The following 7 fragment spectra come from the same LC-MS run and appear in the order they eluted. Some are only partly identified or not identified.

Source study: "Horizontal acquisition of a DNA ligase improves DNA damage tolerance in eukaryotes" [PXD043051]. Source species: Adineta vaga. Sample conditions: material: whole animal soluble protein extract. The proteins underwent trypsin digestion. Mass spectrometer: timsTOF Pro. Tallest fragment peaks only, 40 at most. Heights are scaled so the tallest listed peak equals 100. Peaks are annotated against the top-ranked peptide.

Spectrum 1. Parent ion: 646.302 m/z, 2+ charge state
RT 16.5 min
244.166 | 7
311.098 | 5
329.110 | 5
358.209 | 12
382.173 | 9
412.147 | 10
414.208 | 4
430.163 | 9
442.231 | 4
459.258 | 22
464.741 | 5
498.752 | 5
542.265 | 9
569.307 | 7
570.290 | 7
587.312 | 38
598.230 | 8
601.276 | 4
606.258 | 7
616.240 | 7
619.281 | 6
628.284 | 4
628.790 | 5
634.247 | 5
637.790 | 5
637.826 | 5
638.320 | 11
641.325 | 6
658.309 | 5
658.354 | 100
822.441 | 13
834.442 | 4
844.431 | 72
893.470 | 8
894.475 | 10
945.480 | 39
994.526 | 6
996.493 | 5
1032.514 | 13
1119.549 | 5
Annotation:
ion	m/z
y2	244.166
y3	358.209
y4	459.258
y5	587.312
y6	658.354
y7	844.431
y8	945.480
y9	1032.514
y10	1119.549
b6	634.247
y4-NH3	442.231
y5-H2O	569.307
y5-NH3	570.290
y6-NH3	641.325
y7-NH3^2+	414.208
b4-H2O	329.110
b5-H2O	430.163
b6-H2O	616.240
parent-NH3^2+	637.790
Sequence: GDSSTWAQTNPK [0.75]; or something unlisted [0.25]

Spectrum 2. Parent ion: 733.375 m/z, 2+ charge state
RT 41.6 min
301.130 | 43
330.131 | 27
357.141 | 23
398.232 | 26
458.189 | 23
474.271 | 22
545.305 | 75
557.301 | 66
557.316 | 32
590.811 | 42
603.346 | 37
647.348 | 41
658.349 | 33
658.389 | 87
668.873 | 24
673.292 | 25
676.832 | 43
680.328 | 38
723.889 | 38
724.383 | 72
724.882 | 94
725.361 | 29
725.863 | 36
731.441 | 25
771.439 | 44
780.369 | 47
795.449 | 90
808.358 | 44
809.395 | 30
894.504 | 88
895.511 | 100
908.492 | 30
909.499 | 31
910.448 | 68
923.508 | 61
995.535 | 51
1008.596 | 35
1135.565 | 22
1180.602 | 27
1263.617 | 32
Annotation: nothing assigned
Sequence: none found

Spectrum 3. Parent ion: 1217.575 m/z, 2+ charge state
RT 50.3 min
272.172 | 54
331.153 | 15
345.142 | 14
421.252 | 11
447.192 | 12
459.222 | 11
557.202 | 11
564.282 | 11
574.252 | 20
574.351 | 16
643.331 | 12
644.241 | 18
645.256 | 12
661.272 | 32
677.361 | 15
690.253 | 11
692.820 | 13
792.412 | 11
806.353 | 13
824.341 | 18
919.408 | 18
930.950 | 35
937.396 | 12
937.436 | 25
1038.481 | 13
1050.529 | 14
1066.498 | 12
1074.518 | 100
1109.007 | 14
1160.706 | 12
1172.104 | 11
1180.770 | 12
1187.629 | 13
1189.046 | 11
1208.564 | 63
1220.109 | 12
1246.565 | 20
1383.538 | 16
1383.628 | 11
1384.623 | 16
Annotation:
ion	m/z
y2	272.172
y4	564.282
y5	677.361
y9	1074.518
y16^2+	930.950
b5	459.222
b6	574.252
b7	661.272
b8	824.341
b9	937.436
b10	1050.529
b7-NH3	644.241
b9-H2O	919.408
parent-H2O^2+	1208.564
int(QTD)	345.142
Sequence: GATQTDSYILRGD(-h2o)PNGEIYEPR [0.20]; or GATQTDS(-h2o)YILRGDPNGEIYEPR [0.10]; or something unlisted [0.70]

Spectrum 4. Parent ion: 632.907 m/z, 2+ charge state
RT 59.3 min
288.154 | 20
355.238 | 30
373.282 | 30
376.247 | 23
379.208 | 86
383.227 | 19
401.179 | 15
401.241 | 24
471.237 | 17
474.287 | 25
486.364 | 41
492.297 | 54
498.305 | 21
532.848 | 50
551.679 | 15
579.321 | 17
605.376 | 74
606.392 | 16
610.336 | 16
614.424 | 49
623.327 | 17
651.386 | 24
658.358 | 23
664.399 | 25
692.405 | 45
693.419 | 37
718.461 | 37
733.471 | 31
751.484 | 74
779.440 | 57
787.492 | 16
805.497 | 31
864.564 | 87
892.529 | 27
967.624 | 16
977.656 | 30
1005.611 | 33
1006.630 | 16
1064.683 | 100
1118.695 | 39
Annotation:
ion	m/z
y3	373.282
y4	486.364
y5	614.424
y6	751.484
y6^2+	376.247
y7	864.564
y8	977.656
y9	1064.683
y9^2+	532.848
b3	288.154
b4	401.241
b6	651.386
b7	779.440
b8	892.529
b9	1005.611
b10	1118.695
b4-H2O	383.227
int(QIL)	355.238
int(LHQ)	379.208
int(ILHQ)	492.297
Sequence: SISILHQILLK [0.90]

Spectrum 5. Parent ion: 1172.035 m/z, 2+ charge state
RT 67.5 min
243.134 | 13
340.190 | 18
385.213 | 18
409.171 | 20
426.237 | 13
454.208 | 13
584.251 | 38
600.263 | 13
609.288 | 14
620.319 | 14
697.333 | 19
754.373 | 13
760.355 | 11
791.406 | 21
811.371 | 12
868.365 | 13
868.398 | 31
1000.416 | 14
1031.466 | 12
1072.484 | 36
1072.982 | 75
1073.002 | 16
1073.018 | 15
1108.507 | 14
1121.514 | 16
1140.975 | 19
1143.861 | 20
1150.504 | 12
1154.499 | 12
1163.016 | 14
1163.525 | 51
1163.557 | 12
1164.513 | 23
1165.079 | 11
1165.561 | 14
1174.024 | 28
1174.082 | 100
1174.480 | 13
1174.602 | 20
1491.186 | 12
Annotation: nothing assigned
Sequence: no confident match

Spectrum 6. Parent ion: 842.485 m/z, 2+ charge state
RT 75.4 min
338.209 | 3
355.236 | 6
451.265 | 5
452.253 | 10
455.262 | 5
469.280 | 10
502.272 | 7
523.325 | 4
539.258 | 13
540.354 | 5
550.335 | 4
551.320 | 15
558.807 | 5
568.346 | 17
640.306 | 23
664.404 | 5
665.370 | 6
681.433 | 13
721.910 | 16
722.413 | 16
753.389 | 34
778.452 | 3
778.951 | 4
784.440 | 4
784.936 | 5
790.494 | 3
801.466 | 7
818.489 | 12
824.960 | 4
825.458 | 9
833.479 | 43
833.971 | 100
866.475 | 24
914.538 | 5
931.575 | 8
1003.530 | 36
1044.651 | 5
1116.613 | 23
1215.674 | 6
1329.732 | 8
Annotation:
ion	m/z
y4	539.258
y5	640.306
y6	753.389
y7	866.475
y8	1003.530
y8^2+	502.272
y9	1116.613
y9^2+	558.807
y10	1215.674
y11	1329.732
y11^2+	665.370
y12^2+	721.910
y13^2+	778.452
b3	355.236
b4	469.280
b5	568.346
b6	681.433
b7	818.489
b8	931.575
b9	1044.651
b3-NH3	338.209
b4-H2O	451.265
b4-NH3	452.253
b5-H2O	550.335
b5-NH3	551.320
b6-NH3	664.404
b7-NH3	801.466
b8-NH3	914.538
a5	540.354
a7	790.494
parent-H2O^2+	833.479
parent-NH3^2+	833.971
y12^2+ M+1	722.413
y13^2+ M+1	778.951
Sequence: QLLNVLHIITSYNR [0.75]; or something unlisted [0.25]

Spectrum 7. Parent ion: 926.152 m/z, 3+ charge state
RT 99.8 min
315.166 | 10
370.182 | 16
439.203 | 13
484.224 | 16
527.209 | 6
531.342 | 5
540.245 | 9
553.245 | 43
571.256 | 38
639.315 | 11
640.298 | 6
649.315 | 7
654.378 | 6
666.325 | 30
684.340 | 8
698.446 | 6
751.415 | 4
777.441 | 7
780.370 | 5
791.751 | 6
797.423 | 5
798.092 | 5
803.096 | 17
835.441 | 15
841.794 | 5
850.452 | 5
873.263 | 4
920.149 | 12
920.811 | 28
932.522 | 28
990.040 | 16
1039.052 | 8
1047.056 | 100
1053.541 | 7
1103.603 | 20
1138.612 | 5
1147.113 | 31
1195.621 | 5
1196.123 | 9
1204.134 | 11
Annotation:
ion	m/z
y6	698.446
y9^2+	531.342
y11^2+	654.378
y13^2+	777.441
y16^2+	932.522
y17^2+	990.040
y18^2+	1047.056
y19^2+	1103.603
y20^2+	1147.113
y21^2+	1204.134
y21^3+	803.096
b3	370.182
b4	484.224
b5	571.256
b6	684.340
y20-NH3^2+	1138.612
y21-NH3^2+	1195.621
b5-H2O	553.245
b6-H2O	666.325
b7-H2O	780.370
parent-H2O^3+	920.149
int(INS)	315.166
y21-NH3^2+ M+1	1196.123
Sequence: C(pyrocam)IINSINDPNVFVMDHLLLLEPVK [0.40]; or something unlisted [0.60]